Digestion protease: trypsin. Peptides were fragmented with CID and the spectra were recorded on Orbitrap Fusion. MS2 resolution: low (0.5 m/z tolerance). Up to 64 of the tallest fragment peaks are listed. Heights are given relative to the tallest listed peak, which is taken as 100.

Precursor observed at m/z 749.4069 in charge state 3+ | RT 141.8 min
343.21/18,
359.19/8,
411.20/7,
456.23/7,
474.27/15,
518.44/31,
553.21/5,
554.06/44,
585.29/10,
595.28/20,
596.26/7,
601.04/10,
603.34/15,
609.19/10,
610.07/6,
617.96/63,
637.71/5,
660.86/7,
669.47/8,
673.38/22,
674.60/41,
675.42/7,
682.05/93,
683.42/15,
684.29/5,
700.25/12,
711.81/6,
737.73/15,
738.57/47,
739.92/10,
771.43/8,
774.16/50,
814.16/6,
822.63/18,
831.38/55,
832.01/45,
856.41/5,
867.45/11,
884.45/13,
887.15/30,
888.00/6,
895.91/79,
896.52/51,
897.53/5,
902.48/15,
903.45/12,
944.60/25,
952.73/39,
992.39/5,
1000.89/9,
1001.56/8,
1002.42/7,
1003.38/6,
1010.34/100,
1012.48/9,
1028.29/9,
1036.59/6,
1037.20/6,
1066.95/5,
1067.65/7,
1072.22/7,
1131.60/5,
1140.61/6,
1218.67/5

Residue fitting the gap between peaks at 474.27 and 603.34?
The gap equals 129.07 and corresponds to glutamate (E), which has a residue mass of 129.04.

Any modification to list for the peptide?
Yes, the peptide is modified: a TMTpro tag on K12.

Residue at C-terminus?
R (arginine).

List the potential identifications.
LNDLEDALQQAK[TMTpro]EDLAR
Est. probability: 99%

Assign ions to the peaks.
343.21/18 [b3],
359.19/8 [y3],
411.20/7 [?],
456.23/7 [?],
474.27/15 [y4],
518.44/31 [y6++],
553.21/5 [?],
554.06/44 [y7++],
585.29/10 [b5],
595.28/20 [?],
596.26/7 [?],
601.04/10 [?],
603.34/15 [y5],
609.19/10 [?],
610.07/6 [?],
617.96/63 [y8++],
637.71/5 [?],
660.86/7 [?],
669.47/8 [?],
673.38/22 [?],
674.60/41 [?],
675.42/7 [?],
682.05/93 [y9++],
683.42/15 [b6-NH3],
684.29/5 [b6-NH3 isotope],
700.25/12 [b6],
711.81/6 [?],
737.73/15 [?],
738.57/47 [y10++],
739.92/10 [?],
771.43/8 [b7],
774.16/50 [y11++],
814.16/6 [?],
822.63/18 [b12++ or y12-H2O++],
831.38/55 [y12++],
832.01/45 [?],
856.41/5 [?],
867.45/11 [b8-NH3],
884.45/13 [b8],
887.15/30 [b13++ or y13-H2O++],
888.00/6 [?],
895.91/79 [y13++],
896.52/51 [?],
897.53/5 [?],
902.48/15 [?],
903.45/12 [?],
944.60/25 [b14++],
952.73/39 [y14++],
992.39/5 [?],
1000.89/9 [b15++ or y15-H2O++],
1001.56/8 [?],
1002.42/7 [?],
1003.38/6 [?],
1010.34/100 [y15++],
1012.48/9 [b9],
1028.29/9 [?],
1036.59/6 [b16++],
1037.20/6 [?],
1066.95/5 [?],
1067.65/7 [?],
1072.22/7 [?],
1131.60/5 [?],
1140.61/6 [b10],
1218.67/5 [?]

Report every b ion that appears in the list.
b3, b5, b6, b7, b8, b9, b10, b14 and b16.